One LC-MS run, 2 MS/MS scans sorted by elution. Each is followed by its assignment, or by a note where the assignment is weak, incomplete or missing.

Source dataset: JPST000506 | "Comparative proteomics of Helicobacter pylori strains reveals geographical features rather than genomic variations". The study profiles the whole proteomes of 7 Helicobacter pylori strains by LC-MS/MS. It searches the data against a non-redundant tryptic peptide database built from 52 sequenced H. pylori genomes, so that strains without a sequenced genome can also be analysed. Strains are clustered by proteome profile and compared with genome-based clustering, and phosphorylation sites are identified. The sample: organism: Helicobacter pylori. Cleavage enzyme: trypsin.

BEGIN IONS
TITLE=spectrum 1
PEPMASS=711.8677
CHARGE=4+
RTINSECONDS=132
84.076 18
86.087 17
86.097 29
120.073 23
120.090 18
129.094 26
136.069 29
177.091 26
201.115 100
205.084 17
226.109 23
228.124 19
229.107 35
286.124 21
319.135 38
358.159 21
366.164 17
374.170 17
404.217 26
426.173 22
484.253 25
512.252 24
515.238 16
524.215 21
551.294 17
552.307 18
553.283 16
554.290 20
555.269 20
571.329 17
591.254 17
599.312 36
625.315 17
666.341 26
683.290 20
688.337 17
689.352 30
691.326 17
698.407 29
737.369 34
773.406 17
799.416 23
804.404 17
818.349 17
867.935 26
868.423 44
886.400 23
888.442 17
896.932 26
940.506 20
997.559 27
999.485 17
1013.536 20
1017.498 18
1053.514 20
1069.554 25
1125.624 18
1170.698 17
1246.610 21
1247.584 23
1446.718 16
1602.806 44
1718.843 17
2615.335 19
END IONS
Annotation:
666.341	y5+
737.369	y6+
1013.536	y8+
867.935	y15++
997.559	b8+
1718.843	b15+
625.315	b5-NH3+
86.097	L/I immonium
Top candidate: [+57.0215]-DILDKIELIGNENHGLYLADQYIK (very low); DILDKIELIGNENH[+57.0215]GLYLADQYIK (very low); DILDKIE[+57.0215]LIGNENHGLYLADQYIK (very low)
These differ only in where the modification sits.

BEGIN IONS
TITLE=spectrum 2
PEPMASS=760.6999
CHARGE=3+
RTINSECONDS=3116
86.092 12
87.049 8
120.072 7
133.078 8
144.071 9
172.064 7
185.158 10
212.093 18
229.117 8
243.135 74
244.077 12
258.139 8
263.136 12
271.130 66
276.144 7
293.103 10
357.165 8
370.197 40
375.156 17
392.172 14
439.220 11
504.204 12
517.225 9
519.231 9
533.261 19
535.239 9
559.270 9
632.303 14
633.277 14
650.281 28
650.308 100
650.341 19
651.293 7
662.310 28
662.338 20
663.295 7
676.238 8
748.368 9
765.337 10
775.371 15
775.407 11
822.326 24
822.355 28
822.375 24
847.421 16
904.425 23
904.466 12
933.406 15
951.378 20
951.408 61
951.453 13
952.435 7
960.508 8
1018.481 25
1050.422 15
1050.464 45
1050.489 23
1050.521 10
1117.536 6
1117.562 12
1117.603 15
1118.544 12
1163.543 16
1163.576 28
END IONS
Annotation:
439.220	y3+
650.308	y5+
765.337	y6+
822.355	y7+
951.408	y8+
1050.464	y9+
1163.543	y10+
533.261	b4+
662.310	b5+
775.407	b6+
904.425	b7+
1018.481	b8+
1117.562	b9+
258.139	y2-H2O+
535.239	y4-H2O+
632.303	y5-H2O+
633.277	y5-NH3+
933.406	y8-H2O+
517.225	y9-NH3++
504.204	int PNYE
Top candidate: [+57.0215]-NVVYEIENVLVEGDPNYEK (medium)